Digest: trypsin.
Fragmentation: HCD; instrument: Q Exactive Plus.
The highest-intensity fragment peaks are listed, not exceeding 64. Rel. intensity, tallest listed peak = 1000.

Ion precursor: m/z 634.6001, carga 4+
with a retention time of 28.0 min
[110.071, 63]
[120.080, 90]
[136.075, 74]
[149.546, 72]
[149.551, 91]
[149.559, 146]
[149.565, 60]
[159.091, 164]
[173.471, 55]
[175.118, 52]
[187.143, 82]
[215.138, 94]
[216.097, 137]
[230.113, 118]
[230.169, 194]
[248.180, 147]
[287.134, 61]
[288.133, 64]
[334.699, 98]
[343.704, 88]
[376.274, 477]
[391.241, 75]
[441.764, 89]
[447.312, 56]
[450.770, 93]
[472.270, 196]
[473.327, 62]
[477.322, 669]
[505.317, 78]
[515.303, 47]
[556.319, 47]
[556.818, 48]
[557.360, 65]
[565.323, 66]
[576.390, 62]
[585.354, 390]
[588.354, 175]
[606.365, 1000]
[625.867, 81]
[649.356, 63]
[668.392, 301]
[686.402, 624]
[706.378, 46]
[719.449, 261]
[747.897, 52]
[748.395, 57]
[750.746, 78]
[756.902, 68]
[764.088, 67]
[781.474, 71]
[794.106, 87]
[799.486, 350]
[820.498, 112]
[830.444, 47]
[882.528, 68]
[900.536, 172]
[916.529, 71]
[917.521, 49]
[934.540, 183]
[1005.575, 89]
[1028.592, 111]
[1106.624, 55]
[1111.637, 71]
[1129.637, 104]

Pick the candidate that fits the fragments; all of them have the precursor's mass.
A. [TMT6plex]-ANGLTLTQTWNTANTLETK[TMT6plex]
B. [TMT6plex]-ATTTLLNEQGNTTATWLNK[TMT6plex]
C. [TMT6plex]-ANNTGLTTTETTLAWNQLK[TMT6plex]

Which one? A, [TMT6plex]-ANGLTLTQTWNTANTLETK[TMT6plex]. Matches among the b and y ions: 15 for A, 1 for B and 1 for C.

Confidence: 0.99
Annotation:
mz,ion
159.091,immonium W
187.143,int. LT-CO
215.138,int. LT
216.097,int. NT
230.113,int. TQ
230.169,whole tag
287.134,int. NTA
288.133,int. TW
376.274,y_1
472.270,b_3
477.322,y_2
557.360,a_4
585.354,b_4
588.354,y_3-H2O
606.365,y_3
668.392,b_5-H2O
686.402,b_5
719.449,y_4
781.474,b_6-H2O
799.486,b_6
820.498,y_5
882.528,b_7-H2O
900.536,b_7
916.529,y_6-H2O
917.521,y_6-NH3
934.540,y_6
1005.575,y_7
1028.592,b_8
1106.624,y_8
1111.637,b_9-H2O
1129.637,b_9